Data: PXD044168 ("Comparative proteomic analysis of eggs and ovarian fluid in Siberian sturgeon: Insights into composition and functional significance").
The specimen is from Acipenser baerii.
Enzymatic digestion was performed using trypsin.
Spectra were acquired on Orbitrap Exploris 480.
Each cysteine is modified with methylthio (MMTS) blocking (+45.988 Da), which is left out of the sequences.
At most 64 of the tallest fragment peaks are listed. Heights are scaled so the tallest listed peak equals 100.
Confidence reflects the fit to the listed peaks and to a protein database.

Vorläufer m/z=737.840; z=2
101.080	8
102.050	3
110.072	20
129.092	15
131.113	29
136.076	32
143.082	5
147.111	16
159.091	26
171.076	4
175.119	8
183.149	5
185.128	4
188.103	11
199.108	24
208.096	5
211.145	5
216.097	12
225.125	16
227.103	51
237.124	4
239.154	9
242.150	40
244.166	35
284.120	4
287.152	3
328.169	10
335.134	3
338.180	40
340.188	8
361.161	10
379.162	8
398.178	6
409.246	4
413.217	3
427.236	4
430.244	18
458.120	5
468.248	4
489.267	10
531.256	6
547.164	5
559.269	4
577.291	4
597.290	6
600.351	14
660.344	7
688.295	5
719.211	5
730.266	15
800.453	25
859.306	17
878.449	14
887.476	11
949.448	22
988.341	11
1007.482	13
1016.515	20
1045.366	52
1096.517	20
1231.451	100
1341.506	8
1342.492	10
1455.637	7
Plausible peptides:
  NTYFCPTINLDK - very strong
Modifications: only the fixed ones
Elemental formula: C65H99N15O20S2
Share of listed intensity explained: 17%
Cleavages seen: 6 of 11
Stretches of unproven order: N1-T2, P6-I8, N9-D11
Peak annotations:
imm(Y): 136.076
y1: 147.111
a2: 188.103
b2: 216.097
b3: 379.162
y4: 489.267
y7: 800.453
y8: 949.448
y9: 1096.517
Looks chimeric with: IQWGEECQDYR [z=2] - y1 175.119, b2 242.150, y2 338.180, y5 730.266, y6 859.306, y8 1045.366, y9 1231.451